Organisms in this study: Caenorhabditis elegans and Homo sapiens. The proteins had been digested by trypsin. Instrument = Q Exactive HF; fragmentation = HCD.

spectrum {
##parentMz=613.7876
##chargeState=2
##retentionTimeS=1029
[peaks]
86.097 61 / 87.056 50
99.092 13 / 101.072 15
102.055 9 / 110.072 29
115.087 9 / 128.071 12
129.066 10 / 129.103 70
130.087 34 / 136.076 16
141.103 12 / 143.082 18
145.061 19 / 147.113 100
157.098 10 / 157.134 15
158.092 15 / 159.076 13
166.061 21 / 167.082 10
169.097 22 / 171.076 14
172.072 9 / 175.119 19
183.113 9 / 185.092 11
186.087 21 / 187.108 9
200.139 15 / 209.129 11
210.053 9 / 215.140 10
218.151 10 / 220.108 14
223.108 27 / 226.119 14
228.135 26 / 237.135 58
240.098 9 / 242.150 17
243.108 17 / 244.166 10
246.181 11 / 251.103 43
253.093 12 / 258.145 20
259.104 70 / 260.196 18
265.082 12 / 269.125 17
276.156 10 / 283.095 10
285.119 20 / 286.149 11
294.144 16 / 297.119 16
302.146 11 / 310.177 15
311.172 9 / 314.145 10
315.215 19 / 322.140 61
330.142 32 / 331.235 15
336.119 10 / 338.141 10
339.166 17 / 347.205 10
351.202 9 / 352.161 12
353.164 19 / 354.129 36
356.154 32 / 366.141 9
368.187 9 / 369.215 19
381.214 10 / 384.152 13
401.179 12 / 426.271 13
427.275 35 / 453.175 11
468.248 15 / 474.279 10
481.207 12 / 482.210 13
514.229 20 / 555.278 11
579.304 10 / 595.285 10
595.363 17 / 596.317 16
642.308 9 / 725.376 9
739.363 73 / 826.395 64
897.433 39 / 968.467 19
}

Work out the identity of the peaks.
147.113 y1, 310.177 y2, 381.214 y3, 468.248 y4, 555.278 y5, 642.308 y6, 739.363 y7, 826.395 y8, 897.433 y9, 968.467 y10, 145.061 b2, 259.104 b3, 330.142 b4, 401.179 b5, 129.103 y1-H2O, 130.087 y1-NH3, 384.152 b5-NH3, 302.146 a4, 243.108 GNA internal, 314.145 GNAA internal, 322.140 SAY internal, 87.056 imm(N), 136.076 imm(Y)

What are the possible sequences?
* SGNAASPSSSAYK, high

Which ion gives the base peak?
The peak at m/z 147.113 belongs to y1, i.e. the last residue (K), charge 1+.

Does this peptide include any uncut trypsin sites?
There are none.

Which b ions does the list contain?
b2, b3, b4 and b5.

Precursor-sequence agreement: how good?
Calc. m/z 613.7860, error +2.6 ppm.